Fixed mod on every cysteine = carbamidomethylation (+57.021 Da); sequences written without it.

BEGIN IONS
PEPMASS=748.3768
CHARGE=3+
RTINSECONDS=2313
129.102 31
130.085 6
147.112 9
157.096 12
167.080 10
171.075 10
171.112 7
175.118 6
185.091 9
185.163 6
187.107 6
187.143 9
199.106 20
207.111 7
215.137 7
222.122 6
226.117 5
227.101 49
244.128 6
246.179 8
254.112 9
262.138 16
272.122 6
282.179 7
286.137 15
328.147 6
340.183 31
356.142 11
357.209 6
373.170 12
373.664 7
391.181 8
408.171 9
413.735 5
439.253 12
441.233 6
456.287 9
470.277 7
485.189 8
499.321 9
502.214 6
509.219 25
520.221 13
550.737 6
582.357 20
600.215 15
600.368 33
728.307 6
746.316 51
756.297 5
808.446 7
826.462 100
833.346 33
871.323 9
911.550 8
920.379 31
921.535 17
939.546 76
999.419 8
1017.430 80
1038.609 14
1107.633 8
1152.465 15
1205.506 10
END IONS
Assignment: KLGSLTPEIVSTPSSPEEEDK
Assignment confidence: high
Calculated mass: 2242.1216 Da
Precursor mass error: -5.8 ppm
Protein match: UBX domain-containing protein 2B (UBXN2B, Q14CS0)
Residues: 221-241
Neutral mass: 2242.109 Da
Ion assignments:
147.112 y1
262.138 y2
391.181 y3
520.221 y4
746.316 y6
373.664 y6^2
833.346 y7
920.379 y8
1017.430 y9
509.219 y9^2
1205.506 y11
499.321 b5
600.368 b6
826.462 b8
413.735 b8^2
939.546 b9
470.277 b9^2
1038.609 b10
129.102 y1-18
130.085 y1-17
244.128 y2-18
373.170 y3-18
502.214 y4-18
728.307 y6-18
408.171 y7-18^2
999.419 y9-18
550.737 y10-18^2
282.179 b3-17
582.357 b6-18
808.446 b8-18
921.535 b9-18
1107.633 b11-18
911.550 a9
157.096 PS-28 internal
167.080 PS-18 internal
171.112 LG internal
185.091 PS internal
187.107 VS internal
187.143 LT-28 internal
199.106 TP internal
215.137 LT internal
227.101 PE internal
254.112 PSS-18 internal
272.122 PSS internal
286.137 STP internal
328.147 TPE internal
340.183 PEI internal
356.142 PEE internal
439.253 PEIV internal
441.233 LTPE internal
600.215 PEEED internal

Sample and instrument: Sample from Homo sapiens. Fragmentation technique: HCD.